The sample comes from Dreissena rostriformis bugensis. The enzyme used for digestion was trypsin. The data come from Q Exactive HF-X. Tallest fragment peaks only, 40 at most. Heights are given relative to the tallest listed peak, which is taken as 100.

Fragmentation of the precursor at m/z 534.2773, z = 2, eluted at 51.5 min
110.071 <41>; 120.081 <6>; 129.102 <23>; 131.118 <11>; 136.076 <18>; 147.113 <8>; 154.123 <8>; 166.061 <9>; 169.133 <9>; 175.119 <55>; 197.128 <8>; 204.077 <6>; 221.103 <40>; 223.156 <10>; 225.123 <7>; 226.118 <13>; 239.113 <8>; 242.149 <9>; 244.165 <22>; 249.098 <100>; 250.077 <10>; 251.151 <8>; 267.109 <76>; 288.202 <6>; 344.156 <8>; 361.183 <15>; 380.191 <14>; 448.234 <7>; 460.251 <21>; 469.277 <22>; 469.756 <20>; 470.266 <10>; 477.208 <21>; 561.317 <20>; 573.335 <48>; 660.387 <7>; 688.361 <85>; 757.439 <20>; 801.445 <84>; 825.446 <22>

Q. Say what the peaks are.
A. 175.119 = y1 +R; 361.183 = y3 +AD; 460.251 = y4 +V; 573.335 = y5 +L; 688.361 = y6 +D; 801.445 = y7 +I; 469.756 = y8 2+ +H; 267.109 = b2 +EH; 380.191 = b3 +I; 344.156 = y3-NH3; 249.098 = b2-H2O; 477.208 = b4-H2O; 239.113 = a2; 223.156 = int. HI-CO; 251.151 = int. HI; 110.071 = imm(H)

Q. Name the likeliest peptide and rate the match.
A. EHIDLVADR
ID confidence: 0.99

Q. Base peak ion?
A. m/z 249.098 is b2-H2O: the first 2 residues (EH), charge 1+ after loss of water.

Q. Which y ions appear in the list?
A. y1, y3, y4, y5, y6, y7 and y8.